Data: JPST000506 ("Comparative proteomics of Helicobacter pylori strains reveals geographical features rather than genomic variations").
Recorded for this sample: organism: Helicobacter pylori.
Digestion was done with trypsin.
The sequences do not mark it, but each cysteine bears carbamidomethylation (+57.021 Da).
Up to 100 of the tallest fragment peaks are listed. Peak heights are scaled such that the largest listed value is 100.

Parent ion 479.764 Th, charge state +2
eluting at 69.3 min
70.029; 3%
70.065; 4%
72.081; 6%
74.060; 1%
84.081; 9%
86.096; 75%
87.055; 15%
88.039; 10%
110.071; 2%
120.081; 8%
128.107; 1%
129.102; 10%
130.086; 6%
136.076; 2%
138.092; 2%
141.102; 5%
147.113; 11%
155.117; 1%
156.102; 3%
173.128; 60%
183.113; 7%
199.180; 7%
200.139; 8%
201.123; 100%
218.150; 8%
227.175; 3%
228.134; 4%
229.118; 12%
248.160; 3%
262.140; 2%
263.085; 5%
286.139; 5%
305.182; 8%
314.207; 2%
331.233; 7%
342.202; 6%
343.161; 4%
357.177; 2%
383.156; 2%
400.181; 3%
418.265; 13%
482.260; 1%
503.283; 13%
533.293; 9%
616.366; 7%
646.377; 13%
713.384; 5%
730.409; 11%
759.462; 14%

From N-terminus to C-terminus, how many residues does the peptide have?
It contains 9 residues.

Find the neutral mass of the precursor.
The expression (m/z − 1.00728) × 2 evaluates to 957.513 Da.

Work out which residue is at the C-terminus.
K, lysine.

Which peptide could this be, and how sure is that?
* DLNLGDLAK | 0.99

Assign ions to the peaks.
Imm-K-NH3 (84.08), Imm-L/I (86.10), Imm-N (87.06), a(1) (88.04), y(1)-H2O (129.10), y(1)-NH3 (130.09), y(1) (147.11), y(2)-H2O (200.14), a(2) (201.12), y(2) (218.15), internal LN (228.13), b(2) (229.12), internal LGD (286.14), y(3)-NH3 (314.21), y(3) (331.23), b(3) (343.16), internal GDLA (357.18), internal NLGD (400.18), y(5) (503.28), y(6) (616.37), y(7)-NH3 (713.38), y(7) (730.41)
Likely co-fragmented peptide: SLLIDIGTK/2 at m/z 480.29, with y(2) (248.16), y(3) (305.18), y(4) (418.27), y(5) (533.29), y(6) (646.38), y(7) (759.46)